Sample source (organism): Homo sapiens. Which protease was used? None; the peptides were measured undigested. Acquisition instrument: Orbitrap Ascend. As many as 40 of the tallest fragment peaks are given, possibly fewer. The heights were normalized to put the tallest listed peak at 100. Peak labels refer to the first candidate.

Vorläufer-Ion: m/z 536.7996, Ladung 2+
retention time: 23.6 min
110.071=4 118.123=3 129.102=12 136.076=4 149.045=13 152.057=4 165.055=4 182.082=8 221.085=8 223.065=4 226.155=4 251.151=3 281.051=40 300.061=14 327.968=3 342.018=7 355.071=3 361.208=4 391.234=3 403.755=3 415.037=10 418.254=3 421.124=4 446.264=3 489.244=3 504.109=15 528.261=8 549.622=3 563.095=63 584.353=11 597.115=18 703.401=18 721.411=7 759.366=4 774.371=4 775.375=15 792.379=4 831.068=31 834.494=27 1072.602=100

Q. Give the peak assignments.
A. 182.082 = y1 +Y, 489.244 = y4 +HIG, 584.353 = b5, 721.411 = b6 +H, 361.208 = b6++, 834.494 = b7 +I, 446.264 = b8++ +G, 703.401 = b6-H2O, 110.071 = immonium H, 136.076 = immonium Y

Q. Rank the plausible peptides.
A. REAVKHIGY
Match confidence: very strong

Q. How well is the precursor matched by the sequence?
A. theoretical_mz=536.7985; error=+2.0 ppm.

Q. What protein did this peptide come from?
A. S-adenosylmethionine synthase isoform type-2 (MAT2A, P31153), residues 84 to 92.

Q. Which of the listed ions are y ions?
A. y1 and y4.